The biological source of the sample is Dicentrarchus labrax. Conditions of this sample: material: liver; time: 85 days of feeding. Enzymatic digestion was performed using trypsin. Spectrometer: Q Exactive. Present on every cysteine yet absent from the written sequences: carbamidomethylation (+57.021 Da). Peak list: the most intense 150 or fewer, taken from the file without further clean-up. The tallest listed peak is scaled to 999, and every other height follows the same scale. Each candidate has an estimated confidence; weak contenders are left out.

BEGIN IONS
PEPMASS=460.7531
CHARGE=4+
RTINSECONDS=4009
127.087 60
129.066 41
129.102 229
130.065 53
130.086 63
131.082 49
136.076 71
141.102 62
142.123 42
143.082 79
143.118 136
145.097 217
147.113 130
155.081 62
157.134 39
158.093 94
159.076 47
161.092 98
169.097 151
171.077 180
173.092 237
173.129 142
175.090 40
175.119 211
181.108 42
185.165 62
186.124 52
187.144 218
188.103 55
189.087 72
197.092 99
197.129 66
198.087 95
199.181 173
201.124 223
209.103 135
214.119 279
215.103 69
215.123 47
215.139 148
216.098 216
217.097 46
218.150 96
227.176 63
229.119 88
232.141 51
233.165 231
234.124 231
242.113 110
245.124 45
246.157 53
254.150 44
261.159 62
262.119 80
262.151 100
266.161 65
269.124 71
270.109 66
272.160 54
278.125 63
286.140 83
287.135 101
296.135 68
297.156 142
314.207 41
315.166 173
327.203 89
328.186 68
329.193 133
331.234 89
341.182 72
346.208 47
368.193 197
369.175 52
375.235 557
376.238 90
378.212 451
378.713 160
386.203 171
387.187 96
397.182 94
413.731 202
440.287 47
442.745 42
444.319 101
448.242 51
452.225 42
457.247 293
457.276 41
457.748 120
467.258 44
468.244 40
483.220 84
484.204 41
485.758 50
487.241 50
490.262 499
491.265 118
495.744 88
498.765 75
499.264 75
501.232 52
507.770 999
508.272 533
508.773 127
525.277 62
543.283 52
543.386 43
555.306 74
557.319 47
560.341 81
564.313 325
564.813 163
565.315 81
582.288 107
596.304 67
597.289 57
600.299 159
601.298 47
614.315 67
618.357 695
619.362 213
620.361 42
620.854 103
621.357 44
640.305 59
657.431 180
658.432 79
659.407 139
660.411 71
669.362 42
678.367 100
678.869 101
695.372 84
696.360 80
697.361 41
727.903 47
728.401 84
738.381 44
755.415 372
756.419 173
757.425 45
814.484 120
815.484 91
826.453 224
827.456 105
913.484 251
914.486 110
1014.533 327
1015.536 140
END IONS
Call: VNTAVDLITSAHKDISR
P(correct): 99%
PTMs: none; Molecular formula: C78H134N24O27; Calculated monoisotopic mass: 1838.9850 Da; Intensity explained: 71%; Backbone bonds with an ion: 15 of 16; Precursor neutral mass: 1838.983 Da
Fragment annotation: 131.082 (internal-SA-CO) | 145.097 (internal-TA-CO) | 155.081 (internal-TA-H2O) | 158.093 (y1-NH3) | 159.076 (internal-SA) | 161.092 (internal-TS-CO) | 171.077 (internal-TS-H2O) | 173.092 (internal-TA) | 173.129 (internal-IS-CO) | 175.119 (y1) | 181.108 (internal-AH-CO) | 186.124 (a2) | 187.144 (internal-IT-CO) | 188.103 (internal-NT-CO) | 189.087 (internal-TS) | 197.092 (b2-NH3) | 197.129 (internal-IT-H2O) | 198.087 (internal-NT-H2O) | 199.181 (internal-LI-CO) | 201.124 (internal-IS) | 209.103 (internal-AH) | 214.119 (b2) | 215.103 (internal-VD) | 215.123 (b2 M+1) | 215.139 (internal-IT) | 216.098 (internal-NT) | 227.176 (internal-LI) | 229.119 (internal-DL) | 245.124 (y2-NH3) | 254.150 (internal-TAV-H2O) | 262.151 (y2) | 266.161 (internal-HK) | 269.124 (internal-NTA-H2O) | 272.160 (internal-TAV) | 278.125 (internal-SAH-H2O) | 286.140 (internal-AVD) | 287.135 (internal-NTA) | 296.135 (internal-SAH) | 297.156 (b3-H2O) | 315.166 (b3) | 328.186 (internal-VDL) | 368.193 (b4-H2O) | 369.175 (b4-NH3) | 375.235 (y3) | 376.238 (y3 M+1) | 378.212 (y6^2) | 378.713 (y6^2 M+1) | 386.203 (b4) | 387.187 (internal-TAVD) | 397.182 (internal-TSAH) | 413.731 (y7^2) | 448.242 (y8-H2O^2) | 452.225 (internal-AHKD) | 457.247 (y8^2) | 457.748 (y8^2 M+1) | 467.258 (b5-H2O) | 468.244 (b5-NH3) | 490.262 (y4) | 491.265 (y4 M+1) | 498.765 (y9-H2O^2) | 499.264 (y9-H2O^2 M+1) | 507.770 (y9^2) | 508.272 (y9^2 M+1) | 508.773 (y9^2 M+2) | 555.306 (y10-H2O^2) | 564.313 (y10^2) | 564.813 (y10^2 M+1) | 565.315 (y10^2 M+2) | 582.288 (b6-H2O) | 600.299 (b6) | 601.298 (b6 M+1) | 618.357 (y5) | 619.362 (y5 M+1) | 620.361 (y5 M+2) | 620.854 (y11^2) | 621.357 (y11^2 M+1) | 669.362 (y12-H2O^2) | 678.367 (y12^2) | 678.869 (y12^2 M+1) | 695.372 (b7-H2O) | 696.360 (b7-NH3) | 697.361 (b7-NH3 M+1) | 727.903 (y13^2) | 755.415 (y6) | 756.419 (y6 M+1) | 757.425 (y6 M+2) | 913.484 (y8) | 914.486 (y8 M+1)